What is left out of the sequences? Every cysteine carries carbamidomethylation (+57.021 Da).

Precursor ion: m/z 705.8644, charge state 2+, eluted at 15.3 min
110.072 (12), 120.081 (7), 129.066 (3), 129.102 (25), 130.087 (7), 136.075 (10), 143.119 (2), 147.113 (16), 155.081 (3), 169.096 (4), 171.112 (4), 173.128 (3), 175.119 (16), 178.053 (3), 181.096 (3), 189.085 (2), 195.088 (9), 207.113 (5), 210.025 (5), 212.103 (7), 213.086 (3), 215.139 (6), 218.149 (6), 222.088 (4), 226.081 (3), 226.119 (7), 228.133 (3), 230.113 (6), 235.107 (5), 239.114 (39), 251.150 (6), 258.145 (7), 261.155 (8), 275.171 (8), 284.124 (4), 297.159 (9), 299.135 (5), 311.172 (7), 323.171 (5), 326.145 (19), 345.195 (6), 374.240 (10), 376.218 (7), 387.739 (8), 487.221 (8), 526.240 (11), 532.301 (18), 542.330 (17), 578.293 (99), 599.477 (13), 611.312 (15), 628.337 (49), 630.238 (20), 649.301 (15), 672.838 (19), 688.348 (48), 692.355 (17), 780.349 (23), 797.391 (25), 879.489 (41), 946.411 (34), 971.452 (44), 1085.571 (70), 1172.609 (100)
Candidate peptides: {"THSPDAELLAASAK": "very likely"}
Chemical formula: C60H99N17O22 | Calculated monoisotopic mass: 1409.7151 Da | Error: -0.6 ppm | Intensity explained: 42% | Bond coverage: 5 of 13 | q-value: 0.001 | Protein match: Translocation protein SEC62 (PPAR00522_LOCUS10353, A0A7S0YFT9) | Position in protein: 251-264 | Measured neutral mass: 1409.714 Da | Order not fixed by the main ion series: T1-H2, P4-A10, A11-S12
Annotated peaks: 1172.609 y12, 578.293 y12-NH3 2+, 1085.571 y11, 239.114 b2, 129.102 y1-H2O, 326.145 b3, 542.330 y6-H2O, 147.113 y1, 110.072 imm(H), 130.087 y1-NH3, 212.103 internal-AAS-H2O, 376.218 y4, 230.113 internal-AAS, 218.149 y2, 284.124 internal-PDA

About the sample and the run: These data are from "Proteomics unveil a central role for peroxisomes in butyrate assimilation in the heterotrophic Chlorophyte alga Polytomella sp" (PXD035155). The sample originates from Polytomella sp. SAG 198.80. Conditions of this sample: strain: SAG 198.80; material: cells; medium: HBP medium with butyrate (1 gC/L); time: exponential growth phase. Digestion enzyme: trypsin. MS instrument: Q Exactive HF.